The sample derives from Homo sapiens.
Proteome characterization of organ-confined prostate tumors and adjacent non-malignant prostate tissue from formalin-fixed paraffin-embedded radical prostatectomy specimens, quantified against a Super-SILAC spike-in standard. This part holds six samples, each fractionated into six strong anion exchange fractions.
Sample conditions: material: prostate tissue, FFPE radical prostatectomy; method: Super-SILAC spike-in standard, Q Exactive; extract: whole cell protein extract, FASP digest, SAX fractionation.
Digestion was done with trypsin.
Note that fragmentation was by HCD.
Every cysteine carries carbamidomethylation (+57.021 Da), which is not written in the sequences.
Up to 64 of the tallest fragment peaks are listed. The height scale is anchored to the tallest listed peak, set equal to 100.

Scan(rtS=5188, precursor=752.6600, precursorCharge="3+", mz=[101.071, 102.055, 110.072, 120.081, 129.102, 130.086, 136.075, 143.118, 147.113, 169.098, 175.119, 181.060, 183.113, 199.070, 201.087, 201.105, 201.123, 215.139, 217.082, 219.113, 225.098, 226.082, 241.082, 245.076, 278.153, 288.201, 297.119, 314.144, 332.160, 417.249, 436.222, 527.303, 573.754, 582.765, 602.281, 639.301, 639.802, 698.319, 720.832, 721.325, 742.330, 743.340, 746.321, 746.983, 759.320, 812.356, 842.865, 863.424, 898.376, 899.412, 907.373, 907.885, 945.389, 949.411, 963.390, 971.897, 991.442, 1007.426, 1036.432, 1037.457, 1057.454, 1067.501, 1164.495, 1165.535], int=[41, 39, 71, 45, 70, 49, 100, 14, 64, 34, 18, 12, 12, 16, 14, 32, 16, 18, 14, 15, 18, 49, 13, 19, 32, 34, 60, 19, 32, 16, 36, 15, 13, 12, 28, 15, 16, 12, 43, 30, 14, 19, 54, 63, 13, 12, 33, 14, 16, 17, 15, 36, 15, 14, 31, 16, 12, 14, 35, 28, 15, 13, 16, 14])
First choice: QNAQEDEYIQSHNFDSAMK picked at isotope +1
Match confidence: favoured
Next best: QNAQ[+0.9840]EDEYIQSHNFDSAMK [outside chance]
A deamidated peptide is hard to tell from a heavier isotope of the unmodified one.
Source protein: Ral GTPase-activating protein subunit alpha-2 (RALGAPA2, Q2PPJ7)
Position in protein: 1567-1585
Taxon: Homo sapiens
Measured neutral mass: 2254.958 Da (M+1 peak)
Annotated peaks, assuming the first: 147.113 = y1, 278.153 = y2, 436.222 = y4, 698.319 = y6, 812.356 = y7, 949.411 = y8, 1036.432 = y9, 1164.495 = y10, 582.765 = y10^2, 639.301 = y11^2, 720.832 = y12^2, 842.865 = y14^2, 907.373 = y15^2, 314.144 = b3, 129.102 = y1-18, 130.086 = y1-17, 332.160 = y3-17, 573.754 = y10-18^2, 898.376 = y15-18^2, 225.098 = b2-18, 226.082 = b2-17, 297.119 = b3-17, 945.389 = b16-17^2, 101.071 = a1, 746.321 = p-18^3, 217.082 = int ED-28, 245.076 = int ED, 102.055 = imm. E, 110.072 = imm. H, 120.081 = imm. F, 136.075 = imm. Y, 639.802 = y11^2 isotope